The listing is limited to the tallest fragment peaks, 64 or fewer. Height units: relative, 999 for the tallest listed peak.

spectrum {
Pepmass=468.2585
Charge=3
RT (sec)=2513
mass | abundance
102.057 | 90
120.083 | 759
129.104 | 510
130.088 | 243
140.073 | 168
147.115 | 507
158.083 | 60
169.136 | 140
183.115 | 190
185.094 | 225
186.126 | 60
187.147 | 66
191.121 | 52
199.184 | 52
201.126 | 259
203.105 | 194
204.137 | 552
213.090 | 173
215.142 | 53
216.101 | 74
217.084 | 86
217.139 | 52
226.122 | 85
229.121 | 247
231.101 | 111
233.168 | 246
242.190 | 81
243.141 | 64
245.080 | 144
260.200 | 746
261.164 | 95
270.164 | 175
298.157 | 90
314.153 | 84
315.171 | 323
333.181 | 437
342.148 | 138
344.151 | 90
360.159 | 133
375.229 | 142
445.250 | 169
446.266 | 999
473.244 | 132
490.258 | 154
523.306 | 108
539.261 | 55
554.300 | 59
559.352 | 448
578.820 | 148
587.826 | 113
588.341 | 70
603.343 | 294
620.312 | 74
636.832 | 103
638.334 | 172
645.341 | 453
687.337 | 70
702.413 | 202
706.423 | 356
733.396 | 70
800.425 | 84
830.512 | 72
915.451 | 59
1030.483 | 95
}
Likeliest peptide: LDETNKVIDDLK (prob. 0.99)
Modified residues: none
Chemical formula: C60H103N15O23
Calculated monoisotopic mass: 1401.7351 Da
Precursor mass error: +13.2 ppm
Matched intensity: 39%
Bonds covered: 10 of 11
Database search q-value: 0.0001
What each peak is:
imm. E	102.057
y1-H2O	129.104
y1-NH3	130.088
y1	147.115
a2	201.126
b2	229.121
y2-H2O	242.190
y2	260.200
int. IDD	344.151
y3	375.229
int. ETNK	473.244
y4	490.258
y9^2	523.306
y10-H2O^2	578.820
y10^2	587.826
y5	603.343
b11-NH3^2	620.312
y11-NH3^2	636.832
y11^2	645.341
y6	702.413
b7	800.425
y7	830.512

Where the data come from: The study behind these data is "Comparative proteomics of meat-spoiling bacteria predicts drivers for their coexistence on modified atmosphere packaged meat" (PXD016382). Sample conditions: material: bacterial cells; medium: meat simulation medium; time: exponential growth phase. The enzyme used for digestion was trypsin. Instrument used: Q Exactive HF-X. Fragmentation used: HCD.